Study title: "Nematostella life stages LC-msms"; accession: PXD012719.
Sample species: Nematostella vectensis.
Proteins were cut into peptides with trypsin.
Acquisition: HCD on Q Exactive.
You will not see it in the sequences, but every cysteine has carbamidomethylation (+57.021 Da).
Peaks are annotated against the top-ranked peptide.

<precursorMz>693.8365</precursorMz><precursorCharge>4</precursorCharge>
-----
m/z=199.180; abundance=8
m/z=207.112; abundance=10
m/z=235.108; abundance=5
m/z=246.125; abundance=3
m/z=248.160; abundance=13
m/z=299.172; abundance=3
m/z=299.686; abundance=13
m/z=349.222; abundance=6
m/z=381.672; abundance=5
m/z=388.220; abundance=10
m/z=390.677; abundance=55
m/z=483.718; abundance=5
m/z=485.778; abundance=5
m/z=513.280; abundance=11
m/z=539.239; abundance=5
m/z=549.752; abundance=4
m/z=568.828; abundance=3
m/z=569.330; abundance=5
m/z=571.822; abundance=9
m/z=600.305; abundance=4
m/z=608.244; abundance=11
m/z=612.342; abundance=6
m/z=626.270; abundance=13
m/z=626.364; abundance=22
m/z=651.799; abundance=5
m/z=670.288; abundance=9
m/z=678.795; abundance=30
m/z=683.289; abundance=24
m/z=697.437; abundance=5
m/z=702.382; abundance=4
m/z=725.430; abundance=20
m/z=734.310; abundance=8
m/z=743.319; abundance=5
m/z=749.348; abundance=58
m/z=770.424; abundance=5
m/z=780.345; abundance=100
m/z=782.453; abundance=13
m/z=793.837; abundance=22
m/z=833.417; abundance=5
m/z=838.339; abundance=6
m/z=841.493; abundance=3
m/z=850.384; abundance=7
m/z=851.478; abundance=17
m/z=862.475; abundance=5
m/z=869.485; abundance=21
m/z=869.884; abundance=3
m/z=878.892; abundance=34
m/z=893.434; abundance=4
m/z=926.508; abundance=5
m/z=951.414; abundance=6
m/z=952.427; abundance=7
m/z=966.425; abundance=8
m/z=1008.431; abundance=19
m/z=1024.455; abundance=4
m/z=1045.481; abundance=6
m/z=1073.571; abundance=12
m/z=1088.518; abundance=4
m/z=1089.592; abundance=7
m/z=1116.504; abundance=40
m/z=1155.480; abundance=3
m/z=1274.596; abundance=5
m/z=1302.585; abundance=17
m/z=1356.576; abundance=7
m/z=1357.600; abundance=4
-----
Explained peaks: 248.160 (y2), 749.348 (y7), 951.414 (y9), 1008.431 (y10), 1356.576 (y13), 678.795 (y13++), 743.319 (y14++), 793.837 (y15++), 850.384 (y16++), 878.892 (y17++), 952.427 (y18++), 1024.455 (y20++), 513.280 (b5), 626.364 (b6), 725.430 (b7), 782.453 (b8), 869.485 (b9), 1073.571 (b11), 670.288 (y13-NH3++), 734.310 (y14-H2O++), 869.884 (y17-H2O++), 851.478 (b9-H2O), 697.437 (a7), 841.493 (a9), 207.112 (internal-SF-CO), 235.108 (internal-SF), 608.244 (internal-PNHGSD)
Top candidate: LGRGEIVGSFGLTEPNHGSDPGSMETK, high
Modifications: none
Precursor error: -0.6 ppm
Bond coverage: 14 of 26
Protein match: glutaryl-CoA dehydrogenase (ETF) (NEMVEDRAFT_v1g159736, A7RKC0)
Position in protein: 103-129
Taxon: Nematostella vectensis
Observed mass: 2771.317 Da
Another precursor seems to contribute: GSGYTLHGTNGAWPGSGFCR/3 at m/z 694.64, with 539.239 (y4), 626.270 (y5), 683.289 (y6), 780.345 (y7), 966.425 (y8), 1116.504 (b12), 1302.585 (b13)